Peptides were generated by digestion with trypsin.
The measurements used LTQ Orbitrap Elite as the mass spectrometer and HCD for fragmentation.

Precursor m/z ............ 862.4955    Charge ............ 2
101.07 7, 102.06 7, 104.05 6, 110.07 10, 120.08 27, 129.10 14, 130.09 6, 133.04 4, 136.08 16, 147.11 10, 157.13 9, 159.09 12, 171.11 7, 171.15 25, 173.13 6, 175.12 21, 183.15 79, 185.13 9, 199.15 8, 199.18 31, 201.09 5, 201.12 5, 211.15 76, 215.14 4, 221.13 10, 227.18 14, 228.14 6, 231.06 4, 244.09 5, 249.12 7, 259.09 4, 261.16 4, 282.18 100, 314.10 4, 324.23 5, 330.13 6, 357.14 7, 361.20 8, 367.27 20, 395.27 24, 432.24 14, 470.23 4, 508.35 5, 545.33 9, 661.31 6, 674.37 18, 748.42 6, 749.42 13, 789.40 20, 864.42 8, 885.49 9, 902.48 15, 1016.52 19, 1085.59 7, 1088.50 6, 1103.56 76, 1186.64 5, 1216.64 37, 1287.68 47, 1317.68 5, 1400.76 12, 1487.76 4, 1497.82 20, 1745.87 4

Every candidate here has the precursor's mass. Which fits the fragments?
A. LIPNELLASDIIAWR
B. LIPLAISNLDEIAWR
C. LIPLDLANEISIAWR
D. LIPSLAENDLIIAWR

Answer B: LIPLAISNLDEIAWR. Matched b and y ions per candidate: 9 for A, 17 for B, 10 for C and 9 for D.

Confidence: 99%
Peak assignments: 102.06 -> Imm-E, 159.09 -> Imm-W, 175.12 -> y1, 199.18 -> a2, 227.18 -> b2, 282.18 -> int PLA, 324.23 -> b3, 361.20 -> y2, 395.27 -> int IPLA, 432.24 -> y3, 508.35 -> b5, 545.33 -> y4, 674.37 -> y5, 749.42 -> y13²⁺, 789.40 -> y6, 902.48 -> y7, 1016.52 -> y8, 1103.56 -> y9, 1216.64 -> y10, 1287.68 -> y11, 1400.76 -> y12, 1497.82 -> y13